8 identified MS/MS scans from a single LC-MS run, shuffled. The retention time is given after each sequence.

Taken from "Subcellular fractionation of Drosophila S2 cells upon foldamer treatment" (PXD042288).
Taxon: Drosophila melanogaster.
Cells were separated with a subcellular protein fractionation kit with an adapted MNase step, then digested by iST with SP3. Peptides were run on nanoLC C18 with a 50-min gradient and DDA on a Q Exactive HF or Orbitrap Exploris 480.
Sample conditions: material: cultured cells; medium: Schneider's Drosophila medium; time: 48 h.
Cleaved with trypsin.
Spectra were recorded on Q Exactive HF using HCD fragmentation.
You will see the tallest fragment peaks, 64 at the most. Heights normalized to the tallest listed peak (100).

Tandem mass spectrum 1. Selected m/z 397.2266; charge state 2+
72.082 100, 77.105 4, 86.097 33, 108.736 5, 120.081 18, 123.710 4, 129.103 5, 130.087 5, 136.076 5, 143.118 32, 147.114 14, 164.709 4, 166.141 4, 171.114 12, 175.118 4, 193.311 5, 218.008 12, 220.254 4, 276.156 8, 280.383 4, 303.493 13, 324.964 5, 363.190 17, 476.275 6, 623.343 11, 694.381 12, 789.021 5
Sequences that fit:
- VAFLSEK | 0.99
Labelled peaks:
- y1, 147.114
- y2, 276.156
- y3, 363.190
- y4, 476.275
- y5, 623.343
- y6, 694.381
- b2, 171.114
- y1-H2O, 129.103
- y1-NH3, 130.087
- a2, 143.118
- immonium V, 72.082
- immonium L/I, 86.097
- immonium F, 120.081
tR = 35.9 min

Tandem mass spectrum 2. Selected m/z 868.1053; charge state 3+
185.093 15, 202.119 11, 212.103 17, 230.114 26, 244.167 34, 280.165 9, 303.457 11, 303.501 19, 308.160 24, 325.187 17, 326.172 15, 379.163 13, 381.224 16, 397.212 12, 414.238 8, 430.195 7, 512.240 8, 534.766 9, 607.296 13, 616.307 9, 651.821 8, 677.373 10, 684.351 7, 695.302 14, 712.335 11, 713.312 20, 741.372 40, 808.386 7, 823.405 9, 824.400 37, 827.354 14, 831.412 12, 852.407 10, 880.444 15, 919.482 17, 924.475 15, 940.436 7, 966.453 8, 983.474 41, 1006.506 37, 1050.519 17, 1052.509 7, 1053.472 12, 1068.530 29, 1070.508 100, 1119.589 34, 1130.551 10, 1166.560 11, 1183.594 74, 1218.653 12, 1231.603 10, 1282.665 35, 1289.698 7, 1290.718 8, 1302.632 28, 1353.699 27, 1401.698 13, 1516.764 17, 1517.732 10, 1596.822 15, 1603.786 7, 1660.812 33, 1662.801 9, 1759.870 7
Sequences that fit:
- QTIADNSLVGSYAVLSNQGGM[Oxidation]VHPK | 0.99
Labelled peaks:
- y2, 244.167
- y3, 381.224
- y6, 684.351
- y7, 741.372
- y9, 983.474
- y10, 1070.508
- y11, 1183.594
- y12, 1282.665
- y13, 1353.699
- y14, 1516.764
- y15, 1603.786
- y16, 1660.812
- y17, 1759.870
- y17^2+, 880.444
- y22^2+, 1130.551
- b2, 230.114
- b4, 414.238
- y7-CH4SO, 677.373
- y8-NH3, 852.407
- y9-NH3, 966.453
- y10-CH4SO, 1006.506
- y10-H2O, 1052.509
- y10-NH3, 1053.472
- y11-CH4SO, 1119.589
- y11-NH3, 1166.560
- y12-CH4SO, 1218.653
- y13-CH4SO, 1289.698
- y16-CH4SO, 1596.822
- b2-H2O, 212.103
- b3-H2O, 325.187
- b3-NH3, 326.172
- b4-NH3, 397.212
- b5-NH3, 512.240
- b7-H2O, 712.335
- b7-NH3, 713.312
- b9-H2O, 924.475
- b11-H2O, 1068.530
- b12-H2O, 1231.603
- b13-H2O, 1302.632
- b14-H2O, 1401.698
- a2, 202.119
- internal GSYA, 379.163
- internal DNSL, 430.195
tR = 49.6 min

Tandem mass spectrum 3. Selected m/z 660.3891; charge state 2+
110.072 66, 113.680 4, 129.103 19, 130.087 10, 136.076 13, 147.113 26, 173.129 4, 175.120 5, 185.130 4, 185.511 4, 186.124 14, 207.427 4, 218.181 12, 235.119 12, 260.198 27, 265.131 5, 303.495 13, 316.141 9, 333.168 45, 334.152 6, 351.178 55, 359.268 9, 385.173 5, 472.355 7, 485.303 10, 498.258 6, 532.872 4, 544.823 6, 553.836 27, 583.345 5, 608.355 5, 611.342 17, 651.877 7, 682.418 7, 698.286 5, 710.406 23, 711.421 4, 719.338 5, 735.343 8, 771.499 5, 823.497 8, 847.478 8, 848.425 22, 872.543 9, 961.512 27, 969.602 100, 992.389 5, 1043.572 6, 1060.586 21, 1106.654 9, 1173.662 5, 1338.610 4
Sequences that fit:
- NVHPTGEILVLK | 0.99
Labelled peaks:
- y1, 147.113
- y2, 260.198
- y3, 359.268
- y4, 472.355
- y7, 771.499
- y8, 872.543
- y9, 969.602
- y9^2+, 485.303
- y10, 1106.654
- y10^2+, 553.836
- b3, 351.178
- b7, 735.343
- b8, 848.425
- b9, 961.512
- b10, 1060.586
- b11, 1173.662
- y1-H2O, 129.103
- y1-NH3, 130.087
- y10-H2O^2+, 544.823
- b3-H2O, 333.168
- b3-NH3, 334.152
- a2, 186.124
- precursor-NH3^2+, 651.877
- internal HP, 235.119
- internal PTGE, 385.173
- internal PTGEI, 498.258
- internal PTGEIL, 611.342
- immonium H, 110.072
tR = 40.4 min

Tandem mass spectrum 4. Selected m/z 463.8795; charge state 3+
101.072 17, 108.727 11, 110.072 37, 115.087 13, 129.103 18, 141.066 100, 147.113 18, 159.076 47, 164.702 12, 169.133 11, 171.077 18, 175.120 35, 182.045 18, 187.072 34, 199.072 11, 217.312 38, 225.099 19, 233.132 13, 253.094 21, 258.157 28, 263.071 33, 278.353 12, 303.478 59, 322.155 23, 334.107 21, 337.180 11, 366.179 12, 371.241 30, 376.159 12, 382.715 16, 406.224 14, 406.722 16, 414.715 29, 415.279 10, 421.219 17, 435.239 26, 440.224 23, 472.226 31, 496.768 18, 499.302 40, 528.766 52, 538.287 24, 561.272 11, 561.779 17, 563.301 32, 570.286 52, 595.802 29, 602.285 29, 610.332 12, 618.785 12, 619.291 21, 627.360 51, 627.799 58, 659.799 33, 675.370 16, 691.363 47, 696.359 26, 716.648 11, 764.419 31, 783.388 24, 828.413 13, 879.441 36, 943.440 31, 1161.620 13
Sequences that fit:
- ADM[Oxidation]IDHQQLM[Oxidation]R | 0.99
Labelled peaks:
- y1, 175.120
- y2, 322.155
- y3, 435.239
- y4, 563.301
- y5, 691.363
- y6, 828.413
- y6^2+, 414.715
- y7, 943.440
- y7^2+, 472.226
- y8^2+, 528.766
- y9^2+, 602.285
- y10^2+, 659.799
- b2, 187.072
- b3, 334.107
- y2-CH4SO, 258.157
- y3-CH4SO, 371.241
- y4-CH4SO, 499.302
- y5-CH4SO, 627.360
- y6-CH4SO, 764.419
- y6-CH4SO^2+, 382.715
- y7-CH4SO, 879.441
- y7-CH4SO^2+, 440.224
- y8-CH4SO^2+, 496.768
- y9-CH4SO^2+, 570.286
- y10-CH4SO^2+, 627.799
- a2, 159.076
- internal IDH, 366.179
- immonium Q, 101.072
- immonium H, 110.072
tR = 26.5 min

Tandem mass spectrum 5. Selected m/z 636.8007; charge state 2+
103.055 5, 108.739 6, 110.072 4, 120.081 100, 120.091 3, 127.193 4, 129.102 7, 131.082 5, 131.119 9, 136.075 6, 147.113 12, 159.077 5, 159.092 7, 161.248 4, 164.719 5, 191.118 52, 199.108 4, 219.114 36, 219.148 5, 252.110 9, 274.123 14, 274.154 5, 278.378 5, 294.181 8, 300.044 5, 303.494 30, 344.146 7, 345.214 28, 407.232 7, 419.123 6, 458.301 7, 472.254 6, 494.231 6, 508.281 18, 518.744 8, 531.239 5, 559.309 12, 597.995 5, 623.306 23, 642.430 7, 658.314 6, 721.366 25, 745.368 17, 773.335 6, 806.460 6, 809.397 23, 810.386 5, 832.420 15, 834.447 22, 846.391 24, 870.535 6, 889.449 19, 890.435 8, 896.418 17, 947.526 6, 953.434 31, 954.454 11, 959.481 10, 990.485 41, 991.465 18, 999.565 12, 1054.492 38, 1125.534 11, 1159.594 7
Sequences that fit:
- FATGSWDTM[Oxidation]LK | 0.99
Labelled peaks:
- y1, 147.113
- y3, 407.232
- y4, 508.281
- y5, 623.306
- y6, 809.397
- y7, 896.418
- y8, 953.434
- y9, 1054.492
- y10, 1125.534
- b2, 219.114
- y1-H2O, 129.102
- y5-CH4SO, 559.309
- y7-CH4SO, 832.420
- y8-CH4SO, 889.449
- y9-CH4SO, 990.485
- y9-H2O^2+, 518.744
- a2, 191.118
- internal TG-CO, 131.082
- internal TG, 159.077
- immonium F, 120.081
- immonium W, 159.092
tR = 44.9 min

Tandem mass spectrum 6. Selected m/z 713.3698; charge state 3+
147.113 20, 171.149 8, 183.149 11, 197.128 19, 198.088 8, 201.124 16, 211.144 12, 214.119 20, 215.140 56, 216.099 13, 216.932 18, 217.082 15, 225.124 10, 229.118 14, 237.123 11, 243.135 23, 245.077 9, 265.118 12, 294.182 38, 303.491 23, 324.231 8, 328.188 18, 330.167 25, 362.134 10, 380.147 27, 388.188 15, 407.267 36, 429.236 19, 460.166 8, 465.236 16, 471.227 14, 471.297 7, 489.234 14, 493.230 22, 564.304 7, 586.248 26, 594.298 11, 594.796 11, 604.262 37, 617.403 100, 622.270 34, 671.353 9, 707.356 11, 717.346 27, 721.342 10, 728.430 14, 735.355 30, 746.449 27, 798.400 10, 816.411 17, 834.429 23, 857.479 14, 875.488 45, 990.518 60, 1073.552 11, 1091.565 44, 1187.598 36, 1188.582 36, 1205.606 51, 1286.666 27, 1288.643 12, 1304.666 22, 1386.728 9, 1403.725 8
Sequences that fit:
- ELYTDIVVNTDEEPILFK | 0.99
Labelled peaks:
- y1, 147.113
- y2, 294.182
- y3, 407.267
- y5, 617.403
- y6, 746.449
- y7, 875.488
- y8, 990.518
- y9, 1091.565
- y10, 1205.606
- y11, 1304.666
- y12, 1403.725
- b2, 243.135
- b5, 622.270
- b6, 735.355
- b7, 834.429
- y6-H2O, 728.430
- y7-H2O, 857.479
- y7-H2O^2+, 429.236
- y9-H2O, 1073.552
- y10-H2O, 1187.598
- y10-NH3, 1188.582
- y10-H2O^2+, 594.298
- y10-NH3^2+, 594.796
- y11-H2O, 1286.666
- y12-NH3, 1386.728
- b2-H2O, 225.124
- b3-H2O, 388.188
- b4-H2O, 489.234
- b5-H2O, 604.262
- b6-H2O, 717.346
- b7-H2O, 816.411
- a2, 215.140
- precursor-H2O^3+, 707.356
- internal PI-CO, 183.149
- internal NT-H2O, 198.088
- internal DI-CO, 201.124
- internal PI, 211.144
- internal VN, 214.119
- internal NT, 216.099
- internal TD, 217.082
- internal DI, 229.118
- internal YT-CO, 237.123
- internal DE, 245.077
- internal YT, 265.118
- internal PIL, 324.231
- internal DIV, 328.188
- internal TDI, 330.167
- internal YTD-H2O, 362.134
- internal YTD, 380.147
- internal NTDE, 460.166
- internal PILF, 471.297
- internal LYTD, 493.230
tR = 62.4 min

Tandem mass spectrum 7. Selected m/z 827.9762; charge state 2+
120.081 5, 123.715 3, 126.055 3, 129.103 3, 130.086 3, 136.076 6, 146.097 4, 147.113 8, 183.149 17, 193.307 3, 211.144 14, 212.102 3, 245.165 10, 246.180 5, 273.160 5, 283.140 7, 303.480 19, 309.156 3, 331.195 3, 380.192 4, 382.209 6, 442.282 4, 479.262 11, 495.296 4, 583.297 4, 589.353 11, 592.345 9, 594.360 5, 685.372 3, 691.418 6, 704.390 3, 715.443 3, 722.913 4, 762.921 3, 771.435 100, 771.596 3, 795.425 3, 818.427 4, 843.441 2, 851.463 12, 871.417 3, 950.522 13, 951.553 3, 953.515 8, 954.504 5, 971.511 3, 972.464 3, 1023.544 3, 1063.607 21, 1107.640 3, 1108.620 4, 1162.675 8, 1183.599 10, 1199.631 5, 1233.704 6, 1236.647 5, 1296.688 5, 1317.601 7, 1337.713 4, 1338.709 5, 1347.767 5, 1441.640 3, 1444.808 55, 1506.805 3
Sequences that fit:
- IPPNAVLVFDTELVK | 0.99
Labelled peaks:
- y1, 147.113
- y2, 246.180
- y5, 589.353
- y6, 704.390
- y7, 851.463
- y8, 950.522
- y9, 1063.607
- y10, 1162.675
- y11, 1233.704
- y12, 1347.767
- y13, 1444.808
- y13^2+, 722.913
- y14^2+, 771.435
- b2, 211.144
- b6, 592.345
- b9, 951.553
- b12, 1296.688
- y1-H2O, 129.103
- y1-NH3, 130.086
- y14-NH3^2+, 762.921
- a2, 183.149
- internal PN, 212.102
- internal PNA, 283.140
- internal PPN, 309.156
- internal PPNA, 380.192
- internal PNAV, 382.209
- internal PPNAV, 479.262
- internal PNAVL, 495.296
- internal PNAVLV, 594.360
- immonium F, 120.081
tR = 61.8 min

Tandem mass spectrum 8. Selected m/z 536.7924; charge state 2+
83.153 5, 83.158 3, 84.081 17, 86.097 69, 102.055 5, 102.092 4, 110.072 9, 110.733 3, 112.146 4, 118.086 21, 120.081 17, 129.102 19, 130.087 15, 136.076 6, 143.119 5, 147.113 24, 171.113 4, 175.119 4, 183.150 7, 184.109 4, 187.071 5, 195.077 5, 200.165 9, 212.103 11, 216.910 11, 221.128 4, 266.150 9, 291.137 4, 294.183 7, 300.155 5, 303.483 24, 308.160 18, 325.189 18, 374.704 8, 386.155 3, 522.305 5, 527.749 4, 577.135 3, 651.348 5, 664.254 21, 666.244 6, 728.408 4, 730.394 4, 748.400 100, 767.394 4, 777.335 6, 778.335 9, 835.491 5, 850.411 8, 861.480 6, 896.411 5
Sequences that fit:
- NPLPEYLAR | 0.99
Labelled peaks:
- y1, 175.119
- y4, 522.305
- y5, 651.348
- y6, 748.400
- y6^2+, 374.704
- y7, 861.480
- b2, 212.103
- b3, 325.189
- y6-H2O, 730.394
- b2-NH3, 195.077
- b3-NH3, 308.160
- a2, 184.109
- immonium L/I, 86.097
- immonium E, 102.055
- immonium Y, 136.076
tR = 42.8 min